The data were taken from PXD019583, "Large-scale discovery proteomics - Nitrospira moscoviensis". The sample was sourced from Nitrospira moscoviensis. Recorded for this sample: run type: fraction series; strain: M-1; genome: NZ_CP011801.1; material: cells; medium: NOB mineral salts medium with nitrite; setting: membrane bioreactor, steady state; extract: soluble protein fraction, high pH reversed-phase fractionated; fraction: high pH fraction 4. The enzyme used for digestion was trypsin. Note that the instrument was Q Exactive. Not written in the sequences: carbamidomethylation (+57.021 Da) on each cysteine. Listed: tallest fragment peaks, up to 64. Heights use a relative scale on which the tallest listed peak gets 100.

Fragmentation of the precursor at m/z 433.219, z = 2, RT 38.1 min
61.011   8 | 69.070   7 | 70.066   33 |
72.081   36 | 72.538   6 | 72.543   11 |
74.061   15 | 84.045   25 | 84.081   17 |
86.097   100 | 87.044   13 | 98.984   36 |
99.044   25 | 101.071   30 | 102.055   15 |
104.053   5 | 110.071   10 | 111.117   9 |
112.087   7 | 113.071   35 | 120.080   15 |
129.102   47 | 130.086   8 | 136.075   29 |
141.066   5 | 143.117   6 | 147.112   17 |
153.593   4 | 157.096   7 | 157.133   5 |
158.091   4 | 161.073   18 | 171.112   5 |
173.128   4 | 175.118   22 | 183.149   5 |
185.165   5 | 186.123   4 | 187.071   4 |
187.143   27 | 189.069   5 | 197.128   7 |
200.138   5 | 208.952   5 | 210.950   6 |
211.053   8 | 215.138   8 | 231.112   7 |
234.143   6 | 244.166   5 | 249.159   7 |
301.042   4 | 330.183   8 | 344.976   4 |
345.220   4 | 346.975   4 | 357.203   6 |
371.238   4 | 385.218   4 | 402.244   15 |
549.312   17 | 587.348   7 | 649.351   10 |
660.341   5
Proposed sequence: GMQFGGLR
Posterior probability: 0.99
PTMs: none
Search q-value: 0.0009
Protein's organism: Nitrospira moscoviensis
Neutral mass: 864.423 Da
Ion assignments: 84.045: imm(Q-NH3), 86.097: imm(L/I), 101.071: imm(Q), 104.053: imm(M), 112.087: imm(R-NH3), 120.080: imm(F), 158.091: y1-NH3, 161.073: a2, 175.118: y1, 189.069: b2, 345.220: y3, 385.218: y4-NH3, 402.244: y4, 549.312: y5, 660.341: y6-NH3